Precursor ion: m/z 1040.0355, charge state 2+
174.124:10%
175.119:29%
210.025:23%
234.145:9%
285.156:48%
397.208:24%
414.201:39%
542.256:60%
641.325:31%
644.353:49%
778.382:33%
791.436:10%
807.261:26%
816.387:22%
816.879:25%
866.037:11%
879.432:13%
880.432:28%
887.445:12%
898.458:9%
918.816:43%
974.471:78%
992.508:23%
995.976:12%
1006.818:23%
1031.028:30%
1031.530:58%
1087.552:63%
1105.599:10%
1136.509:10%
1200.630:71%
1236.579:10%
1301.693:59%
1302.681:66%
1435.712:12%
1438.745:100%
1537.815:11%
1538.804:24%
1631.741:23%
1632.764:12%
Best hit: [Carbamidomethyl]-VQEQVHTLLSQDQAQAAR (prob. 0.70)
Assignments:
174.124:10% (?)
175.119:29% (y_1)
210.025:23% (?)
234.145:9% (?)
285.156:48% (b_2)
397.208:24% (?)
414.201:39% (b_3)
542.256:60% (b_4)
641.325:31% (b_5)
644.353:49% (y_6)
778.382:33% (b_6)
791.436:10% (?)
807.261:26% (?)
816.387:22% (?)
816.879:25% (?)
866.037:11% (?)
879.432:13% (b_7)
880.432:28% (?)
887.445:12% (y_8)
898.458:9% (?)
918.816:43% (?)
974.471:78% (y_9)
992.508:23% (b_8)
995.976:12% (?)
1006.818:23% (?)
1031.028:30% (precursor-18^2+)
1031.530:58% (precursor-17^2+)
1087.552:63% (y_10)
1105.599:10% (b_9)
1136.509:10% (?)
1200.630:71% (y_11)
1236.579:10% (?)
1301.693:59% (y_12)
1302.681:66% (b_11-18)
1435.712:12% (b_12)
1438.745:100% (y_13)
1537.815:11% (y_14)
1538.804:24% (?)
1631.741:23% (?)
1632.764:12% (?)

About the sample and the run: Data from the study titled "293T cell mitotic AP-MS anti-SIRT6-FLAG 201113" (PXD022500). organism=Homo sapiens. Conditions of this sample: strain: HEK293T; material: cells; treatment: paclitaxel (mitotic arrest); time: mitosis; medium: DMEM with 10% fetal bovine serum; extract: anti-FLAG immunoprecipitation, in-gel digest. Proteolysis: trypsin. Instrument and fragmentation method: Q Exactive HF, HCD.